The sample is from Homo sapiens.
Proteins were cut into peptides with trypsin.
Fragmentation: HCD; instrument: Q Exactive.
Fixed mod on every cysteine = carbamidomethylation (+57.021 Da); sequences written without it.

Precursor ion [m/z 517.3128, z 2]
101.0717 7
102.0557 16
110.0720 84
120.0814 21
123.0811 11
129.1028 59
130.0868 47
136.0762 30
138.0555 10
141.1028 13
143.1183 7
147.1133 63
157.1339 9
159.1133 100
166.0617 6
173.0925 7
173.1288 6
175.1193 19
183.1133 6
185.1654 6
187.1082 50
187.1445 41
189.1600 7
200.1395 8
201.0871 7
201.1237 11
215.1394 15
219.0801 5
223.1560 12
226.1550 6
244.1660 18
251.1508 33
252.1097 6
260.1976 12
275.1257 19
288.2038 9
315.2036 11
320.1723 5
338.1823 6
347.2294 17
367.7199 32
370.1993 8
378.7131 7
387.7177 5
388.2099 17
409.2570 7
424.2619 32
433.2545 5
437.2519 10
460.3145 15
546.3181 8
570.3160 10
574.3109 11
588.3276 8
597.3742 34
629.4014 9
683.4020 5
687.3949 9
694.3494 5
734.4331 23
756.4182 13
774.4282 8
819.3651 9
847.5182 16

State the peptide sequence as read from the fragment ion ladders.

From precursor m/z 517.3128 and charge 2+, the neutral mass comes to 1032.611 Da.

The y series is read from the C-terminus and starts from water plus a proton (19.018):
y1 147.1133: +128.0955 = K
y2 260.1976: +113.0843 = L/I
y3 347.2294: +87.0318 = S
y4 460.3145: +113.0851 = L/I
y5 597.3742: +137.0597 = H
y6 734.4331: +137.0589 = H
y7 847.5182: +113.0851 = L/I
Subtract the last y ion from the whole peptide (MH+): 186.10 = possibly S + V

We read the b series from the N-terminus, starting from a proton (1.007):
b2 187.1082: +186.1009 = possibly S + V
b4 437.2519: +250.1437 = possibly H + L/I
b5 574.3109: +137.0590 = H
b6 687.3949: +113.0840 = L/I
b7 774.4282: +87.0333 = S
From: last b ion; to: whole peptide (MH+ - H2O); difference: 241.18 = possibly K + L/I

What the steps support is [186.1009]LHHLSLK; they leave the rest open. Leu and Ile weigh the same, so both are written L.

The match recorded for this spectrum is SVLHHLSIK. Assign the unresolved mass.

- SV: calculated 186.100, observed 186.1009
Its calculated mass is 1032.608 Da, and the precursor gives 1032.611.

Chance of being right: 0.99
Labelled peaks: 110.0720 H immonium, 129.1028 y1-H2O, 130.0868 y1-NH3, 147.1133 y1, 159.1133 a2, 173.1288 LS-CO internal, 183.1133 LS-H2O internal, 187.1082 b2, 201.1237 LS internal, 223.1560 LH-CO internal, 251.1508 LH internal, 260.1976 y2, 275.1257 HH internal, 320.1723 HLS-H2O internal, 338.1823 HLS internal, 347.2294 y3, 367.7199 y6^2+, 378.7131 b7-H2O^2+, 387.7177 b7^2+, 388.2099 LHH internal, 409.2570 a4, 424.2619 y7^2+, 437.2519 b4, 460.3145 y4, 546.3181 a5, 574.3109 b5, 597.3742 y5, 687.3949 b6, 734.4331 y6, 756.4182 b7-H2O, 774.4282 b7, 847.5182 y7